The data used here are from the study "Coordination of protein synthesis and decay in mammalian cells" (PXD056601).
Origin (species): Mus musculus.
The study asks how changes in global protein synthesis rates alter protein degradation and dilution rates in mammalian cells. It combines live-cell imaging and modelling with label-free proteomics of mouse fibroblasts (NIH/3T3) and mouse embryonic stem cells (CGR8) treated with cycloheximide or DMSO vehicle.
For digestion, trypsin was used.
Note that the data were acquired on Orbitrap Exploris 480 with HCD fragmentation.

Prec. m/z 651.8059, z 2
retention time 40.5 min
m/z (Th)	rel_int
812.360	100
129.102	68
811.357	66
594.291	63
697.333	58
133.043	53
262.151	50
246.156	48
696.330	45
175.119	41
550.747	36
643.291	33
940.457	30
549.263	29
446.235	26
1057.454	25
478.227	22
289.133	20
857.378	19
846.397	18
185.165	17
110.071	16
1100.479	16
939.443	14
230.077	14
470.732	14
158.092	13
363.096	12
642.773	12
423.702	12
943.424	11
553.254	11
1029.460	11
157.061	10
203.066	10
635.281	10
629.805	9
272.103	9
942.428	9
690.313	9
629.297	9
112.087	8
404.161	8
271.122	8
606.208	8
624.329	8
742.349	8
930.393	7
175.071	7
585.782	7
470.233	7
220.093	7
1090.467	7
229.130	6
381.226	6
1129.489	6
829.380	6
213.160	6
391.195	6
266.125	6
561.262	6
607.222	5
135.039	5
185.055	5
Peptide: VIEDPKDEDSR 90%
Formula: C53H87N15O23
Fragment assignments:
112.087 Imm-R-17
158.092 y_1-17
175.119 y_1
185.165 a_2
213.160 b_2
262.151 y_2
423.702 y_7(2+)
846.397 y_7
1090.467 y_9
Likely also present: SDC(+57.02)KDFASESR (2+, m/z 651.27): b_2 203.066, b_3 363.096, y_3 391.195, y_4 478.227, y_5 549.263, y_6 696.330, y_7 811.357